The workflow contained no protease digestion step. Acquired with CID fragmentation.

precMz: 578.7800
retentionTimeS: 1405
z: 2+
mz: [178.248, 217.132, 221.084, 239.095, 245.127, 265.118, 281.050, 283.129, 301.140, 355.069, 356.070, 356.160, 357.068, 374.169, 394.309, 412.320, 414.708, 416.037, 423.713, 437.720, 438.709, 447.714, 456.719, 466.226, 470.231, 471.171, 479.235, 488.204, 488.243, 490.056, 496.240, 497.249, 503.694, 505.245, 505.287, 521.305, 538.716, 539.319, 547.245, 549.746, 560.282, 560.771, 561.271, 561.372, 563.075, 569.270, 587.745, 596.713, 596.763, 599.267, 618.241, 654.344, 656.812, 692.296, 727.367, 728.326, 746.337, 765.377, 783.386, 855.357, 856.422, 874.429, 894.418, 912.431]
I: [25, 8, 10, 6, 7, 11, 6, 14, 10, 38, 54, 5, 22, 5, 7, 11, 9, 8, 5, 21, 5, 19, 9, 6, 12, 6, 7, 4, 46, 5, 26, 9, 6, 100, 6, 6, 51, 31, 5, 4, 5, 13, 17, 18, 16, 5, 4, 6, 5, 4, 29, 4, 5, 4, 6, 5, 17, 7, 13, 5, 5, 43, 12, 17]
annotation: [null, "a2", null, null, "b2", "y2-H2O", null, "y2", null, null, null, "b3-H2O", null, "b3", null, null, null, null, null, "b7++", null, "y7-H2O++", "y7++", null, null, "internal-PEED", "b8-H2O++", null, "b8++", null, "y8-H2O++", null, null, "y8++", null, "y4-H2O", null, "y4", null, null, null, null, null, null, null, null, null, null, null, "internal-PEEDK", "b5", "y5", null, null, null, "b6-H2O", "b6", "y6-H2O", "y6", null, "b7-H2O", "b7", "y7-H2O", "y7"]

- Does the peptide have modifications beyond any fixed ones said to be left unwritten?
  No, none to report.

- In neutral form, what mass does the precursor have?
  1155.545 Da, obtained as 2 × (m/z − 1.00728).

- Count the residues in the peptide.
  Residues: 9.

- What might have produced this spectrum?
  FPEEDKKTY [very strong, 99%]